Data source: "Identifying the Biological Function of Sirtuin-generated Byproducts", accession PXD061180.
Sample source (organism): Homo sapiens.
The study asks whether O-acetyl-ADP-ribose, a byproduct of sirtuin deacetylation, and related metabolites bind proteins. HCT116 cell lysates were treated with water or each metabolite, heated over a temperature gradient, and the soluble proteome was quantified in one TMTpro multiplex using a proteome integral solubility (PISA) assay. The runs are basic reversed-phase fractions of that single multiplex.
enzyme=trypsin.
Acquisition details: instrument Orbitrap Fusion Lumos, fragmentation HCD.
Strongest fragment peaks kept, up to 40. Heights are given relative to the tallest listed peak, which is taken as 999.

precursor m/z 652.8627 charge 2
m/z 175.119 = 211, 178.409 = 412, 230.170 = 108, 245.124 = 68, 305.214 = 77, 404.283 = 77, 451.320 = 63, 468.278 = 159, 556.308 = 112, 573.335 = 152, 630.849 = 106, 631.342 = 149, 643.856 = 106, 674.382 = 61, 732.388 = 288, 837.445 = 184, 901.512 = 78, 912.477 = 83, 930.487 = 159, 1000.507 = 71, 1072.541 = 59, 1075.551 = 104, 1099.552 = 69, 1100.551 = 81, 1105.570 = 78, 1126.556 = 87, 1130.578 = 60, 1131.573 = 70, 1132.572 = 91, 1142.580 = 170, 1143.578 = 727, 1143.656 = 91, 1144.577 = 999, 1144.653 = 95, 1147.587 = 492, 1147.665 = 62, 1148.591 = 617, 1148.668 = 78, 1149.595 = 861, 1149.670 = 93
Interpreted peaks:
175.12  y1 +R
573.34  y5
674.38  y6 +T
837.45  y7 +Y
468.28  b1 +[TMTpro]-Y
631.34  b2 +Y
732.39  b3 +T
930.49  b5 +PT
245.12  y2-NH3
556.31  y5-NH3
912.48  b5-H2O
643.86  p-H2O^2
305.21  whole tag
Match: [TMTpro]-YYTPTISR, high, 99%
PTMs: a TMTpro tag on the N-terminus
Chemical formula: C54[13C]7H94N12[15N]2O17
Intensity explained: 23%
Cleavages seen: 5 of 7
Source protein: Proteasome subunit beta type-2 (PSMB2, P49721)
Protein positions: 146-153
Measured neutral mass: 1303.711 Da